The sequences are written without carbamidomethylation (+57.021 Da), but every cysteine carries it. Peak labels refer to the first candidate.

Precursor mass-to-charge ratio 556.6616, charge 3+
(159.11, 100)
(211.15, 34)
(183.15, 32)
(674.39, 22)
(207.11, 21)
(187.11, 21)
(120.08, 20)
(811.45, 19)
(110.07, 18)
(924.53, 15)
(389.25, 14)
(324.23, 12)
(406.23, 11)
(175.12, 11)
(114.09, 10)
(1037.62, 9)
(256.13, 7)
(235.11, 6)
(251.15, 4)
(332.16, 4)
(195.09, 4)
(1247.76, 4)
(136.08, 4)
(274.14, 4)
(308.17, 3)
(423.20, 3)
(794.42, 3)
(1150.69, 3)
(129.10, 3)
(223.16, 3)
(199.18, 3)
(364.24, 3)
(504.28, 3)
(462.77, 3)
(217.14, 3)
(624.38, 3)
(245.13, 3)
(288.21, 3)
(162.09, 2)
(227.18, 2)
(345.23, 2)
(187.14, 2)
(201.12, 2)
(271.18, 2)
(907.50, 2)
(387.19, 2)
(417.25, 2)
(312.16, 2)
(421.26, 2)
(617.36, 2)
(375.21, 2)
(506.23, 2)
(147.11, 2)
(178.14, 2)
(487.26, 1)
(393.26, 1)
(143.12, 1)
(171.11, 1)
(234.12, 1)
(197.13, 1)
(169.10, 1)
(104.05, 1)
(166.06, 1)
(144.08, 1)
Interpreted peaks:
ion	m/z
imm H	110.07
imm F	120.08
int. GL-28	143.12
a2	159.11
b2-18	169.10
int. GL	171.11
y1	175.12
int. PI-28	183.15
b2	187.11
int. HG	195.09
int. II-28	199.18
int. SF-28	207.11
int. PI	211.15
int. FP-28	217.14
int. LH-28	223.16
int. II	227.18
int. SF	235.11
int. FP	245.13
int. LH	251.15
b3-18	256.13
y2-17	271.18
b3	274.14
y2	288.21
int. LHG	308.17
int. PII	324.23
int. SFP	332.16
int. ILH	364.24
int. GLDT	387.19
y3	389.25
y7^2	406.23
int. ILHG	421.26
int. HGLD	423.20
y8^2	462.77
y4-17	487.26
y4	504.28
y5	617.36
y11^2	624.38
y6	674.39
y7-17	794.42
y7	811.45
y8-17	907.50
y8	924.53
y9	1037.62
y10	1150.69
y11	1247.76
Candidate peptides:
1) SVSFPIILHGLDTIR (confidence 0.99)
Mass error: +13.4 ppm
Explained intensity: 91%
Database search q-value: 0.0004
Source protein: Uncharacterized protein (CLF_101998, H2KPH5)
Observed mass: 1666.963 Da
Order taken from the database: S1-V2

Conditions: Species listed for the study: Rattus norvegicus and Clonorchis sinensis. Proteins were proteolysed with trypsin. The peptides were measured on LTQ Orbitrap Elite.